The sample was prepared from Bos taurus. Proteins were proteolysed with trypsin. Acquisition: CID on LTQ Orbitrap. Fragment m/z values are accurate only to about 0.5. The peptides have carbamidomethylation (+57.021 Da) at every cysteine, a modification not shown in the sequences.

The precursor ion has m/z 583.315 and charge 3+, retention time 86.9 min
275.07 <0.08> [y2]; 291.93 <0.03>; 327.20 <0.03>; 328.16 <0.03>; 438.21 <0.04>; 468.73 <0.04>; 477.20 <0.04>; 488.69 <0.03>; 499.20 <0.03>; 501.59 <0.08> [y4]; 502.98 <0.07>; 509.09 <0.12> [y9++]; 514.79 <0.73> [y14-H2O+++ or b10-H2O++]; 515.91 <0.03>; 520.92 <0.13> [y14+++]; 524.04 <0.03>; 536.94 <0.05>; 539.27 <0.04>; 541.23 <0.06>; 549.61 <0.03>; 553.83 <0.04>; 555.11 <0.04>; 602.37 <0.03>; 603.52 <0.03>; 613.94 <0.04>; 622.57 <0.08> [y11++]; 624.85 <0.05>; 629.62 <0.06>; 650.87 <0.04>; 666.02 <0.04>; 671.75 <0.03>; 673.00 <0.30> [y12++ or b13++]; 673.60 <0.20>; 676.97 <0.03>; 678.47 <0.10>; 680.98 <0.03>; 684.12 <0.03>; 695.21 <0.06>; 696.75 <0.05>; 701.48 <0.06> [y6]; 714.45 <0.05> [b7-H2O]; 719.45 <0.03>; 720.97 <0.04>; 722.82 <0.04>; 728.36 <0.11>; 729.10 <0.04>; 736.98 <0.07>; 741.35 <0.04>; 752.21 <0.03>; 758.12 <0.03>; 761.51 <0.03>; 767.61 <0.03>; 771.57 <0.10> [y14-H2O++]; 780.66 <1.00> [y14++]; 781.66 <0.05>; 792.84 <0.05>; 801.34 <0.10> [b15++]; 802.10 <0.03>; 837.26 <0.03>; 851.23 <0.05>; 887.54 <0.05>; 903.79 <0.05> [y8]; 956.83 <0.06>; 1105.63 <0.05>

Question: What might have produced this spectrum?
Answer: GMSQTNLITTVTPEKK, 99%

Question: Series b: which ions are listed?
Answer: b15.

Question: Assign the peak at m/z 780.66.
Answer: That's y14++ at m/z 780.66, in other words the last 14 residues (SQTNLITTVTPEKK), charge 2+.

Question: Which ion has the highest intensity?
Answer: m/z 780.66 is assigned as y14++, that is, the last 14 residues (SQTNLITTVTPEKK), charge 2+.